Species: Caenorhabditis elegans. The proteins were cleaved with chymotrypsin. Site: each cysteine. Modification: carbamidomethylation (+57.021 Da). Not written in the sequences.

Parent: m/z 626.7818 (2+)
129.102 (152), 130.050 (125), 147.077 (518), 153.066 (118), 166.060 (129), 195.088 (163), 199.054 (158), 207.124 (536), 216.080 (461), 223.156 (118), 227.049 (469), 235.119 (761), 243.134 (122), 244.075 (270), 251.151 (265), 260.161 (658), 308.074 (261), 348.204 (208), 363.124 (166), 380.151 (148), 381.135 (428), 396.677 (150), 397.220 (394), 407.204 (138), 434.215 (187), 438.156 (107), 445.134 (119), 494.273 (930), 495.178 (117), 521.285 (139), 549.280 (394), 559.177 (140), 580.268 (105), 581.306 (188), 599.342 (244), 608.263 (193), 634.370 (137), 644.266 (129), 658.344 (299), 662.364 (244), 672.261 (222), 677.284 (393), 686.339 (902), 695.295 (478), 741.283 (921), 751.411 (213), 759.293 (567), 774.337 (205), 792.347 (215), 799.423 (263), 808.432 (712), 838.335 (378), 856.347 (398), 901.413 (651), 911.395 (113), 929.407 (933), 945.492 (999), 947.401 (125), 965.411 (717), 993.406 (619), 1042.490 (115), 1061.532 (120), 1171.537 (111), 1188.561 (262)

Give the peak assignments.
y1+ (147.077), y2+ (260.161), y3+ (397.220), y4+ (494.273), y5+ (581.306), y7+ (751.411), y8+ (808.432), y9+ (945.492), b2+ (308.074), b3+ (445.134), b5+ (559.177), b6+ (672.261), b7+ (759.293), b7++ (380.151), b8+ (856.347), b9+ (993.406), y1-NH3+ (130.050), y2-NH3+ (243.134), b2-CH4SO+ (244.075), b3-CH4SO+ (381.135), b4-CH4SO+ (438.156), b5-CH4SO+ (495.178), b6-CH4SO+ (608.263), b7-CH4SO+ (695.295), b7-H2O+ (741.283), b8-CH4SO+ (792.347), b8-H2O+ (838.335), b9-CH4SO+ (929.407), b10-CH4SO+ (1042.490), a6+ (644.266), a9+ (965.411), int(HG) (195.088), int(PH-CO) (207.124), int(HL-CO) (223.156), int(PH) (235.119), int(HL) (251.151), int(PHL) (348.204)

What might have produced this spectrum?
CM[Oxidation]HGGLSPHLQ, probability 0.99

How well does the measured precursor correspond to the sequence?
Theory gives m/z 626.7817; the error is then +0.1 ppm.

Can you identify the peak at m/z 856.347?
The ion observed at m/z 856.347 is b8+. It represents the first 8 residues (CMHGGLSP), charge 1+.